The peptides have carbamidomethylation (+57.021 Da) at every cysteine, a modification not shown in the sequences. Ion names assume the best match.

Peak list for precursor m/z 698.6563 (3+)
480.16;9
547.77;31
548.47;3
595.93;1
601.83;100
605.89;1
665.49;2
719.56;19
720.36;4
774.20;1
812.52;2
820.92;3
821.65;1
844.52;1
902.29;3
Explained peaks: none
Best match: no reliable match
Neutral mass: 2092.947 Da

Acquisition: Source organism: Homo sapiens. Plasma proteomics of human participants challenged with wild-type toxigenic or toxin-negative Salmonella Typhi, compared with uninfected baseline samples. The study asks which host proteins are released in response to typhoid toxin during bacteraemia. Experimental condition: material: blood plasma, immunodepleted of 14 abundant proteins. Digest: trypsin. Spectra were recorded on LTQ Orbitrap Elite using CID fragmentation. MS2 resolution: low (0.5 m/z tolerance).